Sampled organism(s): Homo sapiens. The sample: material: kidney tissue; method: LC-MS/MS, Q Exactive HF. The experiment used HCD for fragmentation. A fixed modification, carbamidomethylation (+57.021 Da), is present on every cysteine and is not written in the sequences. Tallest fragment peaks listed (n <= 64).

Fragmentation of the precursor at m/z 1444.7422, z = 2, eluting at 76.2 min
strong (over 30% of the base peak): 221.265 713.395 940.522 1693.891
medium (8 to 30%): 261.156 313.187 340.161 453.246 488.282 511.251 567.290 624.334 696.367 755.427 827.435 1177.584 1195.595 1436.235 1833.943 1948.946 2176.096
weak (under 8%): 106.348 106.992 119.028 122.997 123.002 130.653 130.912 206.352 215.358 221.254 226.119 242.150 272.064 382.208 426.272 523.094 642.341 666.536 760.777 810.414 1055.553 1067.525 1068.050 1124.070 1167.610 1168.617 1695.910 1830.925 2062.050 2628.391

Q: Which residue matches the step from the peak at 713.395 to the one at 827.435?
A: Delta = 114.040; match: asparagine (N) (residue mass 114.043).

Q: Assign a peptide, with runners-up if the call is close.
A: AVAALSEISESHPNSNLLDLNPQNINK
Probability: 0.99

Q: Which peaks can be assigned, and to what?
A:
  713.395 y6
  1693.891 y15
  940.522 y8
  1177.584 b12-H2O
  1195.595 b12
  827.435 y7
  340.161 internal-NPQ
  2176.096 b21
  1436.235 precursor-NH3²⁺
  488.282 y4
  453.246 internal-LNPQ
  261.156 y2
  624.334 b7-H2O
  313.187 b4
  1948.946 b19
  696.367 y6-NH3
  1833.943 b18
  567.290 internal-PQNIN
  755.427 b8
  1055.553 y9
  1168.617 y10
  242.150 b3
  642.341 b7
  2062.050 b20
  226.119 internal-PQ
  426.272 b5
  1124.070 y20²⁺
  1830.925 y16
  810.414 y7-NH3
  1067.525 y19²⁺

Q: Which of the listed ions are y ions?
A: y2, y4, y6, y7, y8, y9, y10, y15, y16, y19 and y20.

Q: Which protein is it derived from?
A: AP-2 complex subunit beta (AP2B1, P63010), residues 180 to 206.

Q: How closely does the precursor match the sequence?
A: The computed m/z is 1444.7411; the error is therefore +0.8 ppm.

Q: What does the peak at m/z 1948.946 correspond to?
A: The ion observed at m/z 1948.946 is b19. It represents the first 19 residues (AVAALSEISESHPNSNLLD), charge 1+.